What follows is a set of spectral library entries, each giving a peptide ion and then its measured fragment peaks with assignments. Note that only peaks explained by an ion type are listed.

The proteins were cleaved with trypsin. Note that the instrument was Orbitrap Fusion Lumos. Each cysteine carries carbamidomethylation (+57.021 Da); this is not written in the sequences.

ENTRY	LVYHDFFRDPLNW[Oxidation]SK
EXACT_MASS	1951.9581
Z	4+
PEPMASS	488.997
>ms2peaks
185.1647 / 55 (a2)
209.6077 / 10 (y3-H2O++)
213.1597 / 18 (b2)
234.1447 / 21 (y2)
398.5295 / 11 (b9+++)
400.1979 / 16 (VYH internal)
416.1565 / 9 (YHD internal)
418.2088 / 30 (y3-H2O)
436.2191 / 10 (y3)
526.5881 / 84 (y12+++)
526.9225 / 100 (y12+++ isotope)
550.2623 / 23 (y4)
566.2725 / 9 (DFFR internal)
580.9425 / 61 (y13+++)
581.2769 / 81 (y13+++ isotope)
597.2908 / 19 (b9++)
613.9653 / 30 (y14+++)
614.2993 / 39 (y14+++ isotope)
645.8163 / 18 (b10++)
720.8490 / 69 (y11++)
760.3990 / 36 (y6)
789.3785 / 45 (y12++)
789.8798 / 52 (y12++ isotope)
870.9088 / 10 (y13++)
871.4120 / 13 (y13++ isotope)
1440.6968 / 6 (y11)
Chance of being right: 90%